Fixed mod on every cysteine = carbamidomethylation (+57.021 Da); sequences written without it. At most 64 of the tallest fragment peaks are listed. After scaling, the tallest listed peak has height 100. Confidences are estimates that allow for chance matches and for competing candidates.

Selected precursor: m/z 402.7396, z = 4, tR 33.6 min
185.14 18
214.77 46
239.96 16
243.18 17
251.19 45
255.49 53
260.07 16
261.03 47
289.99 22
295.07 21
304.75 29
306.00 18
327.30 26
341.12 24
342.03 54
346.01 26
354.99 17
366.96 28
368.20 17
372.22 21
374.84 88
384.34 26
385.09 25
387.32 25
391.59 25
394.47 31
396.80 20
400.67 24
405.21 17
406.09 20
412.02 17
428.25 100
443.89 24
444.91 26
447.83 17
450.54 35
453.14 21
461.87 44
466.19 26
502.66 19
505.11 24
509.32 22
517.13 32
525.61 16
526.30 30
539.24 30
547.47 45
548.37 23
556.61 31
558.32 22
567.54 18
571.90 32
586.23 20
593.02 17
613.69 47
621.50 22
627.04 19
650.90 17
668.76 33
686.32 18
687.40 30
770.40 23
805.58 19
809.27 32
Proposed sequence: KKVEQPVIEEPALK
Estimated probability: 99%
Molecular formula: C73H126N18O22
Precursor mass error: -0.1 ppm
Intensity explained: 20%
Cleavages seen: 6 of 13
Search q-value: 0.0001
Source protein: Lysine-rich nucleolar protein 1 (KNOP1, Q1ED39)
Position in protein: 274-287
Protein's organism: Homo sapiens
Measured neutral mass: 1606.929 Da
Residues whose order the peaks leave open: K1-V3, E4-V7, P11-A12, L13-K14
Peak labels:
260.07 → y2
428.25 → y4
214.77 → y4^2
686.32 → y6
627.04 → y11^2
809.27 → b7
405.21 → b7^2
461.87 → b8^2
526.30 → b9^2
394.47 → b10^3
243.18 → b4^2 or y2-NH3

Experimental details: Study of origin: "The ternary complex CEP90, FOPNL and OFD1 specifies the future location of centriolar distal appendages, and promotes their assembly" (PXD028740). Taxon: Homo sapiens. Conditions of this sample: strain: HEK293 Flp-In T-REx; material: centrosome-nucleus complexes; extract: streptavidin pull-down (BioID). Digestion was done with trypsin. MS2 spectra: CID, acquired on Orbitrap Fusion. Low-resolution MS/MS; allow 0.5 m/z on fragment masses.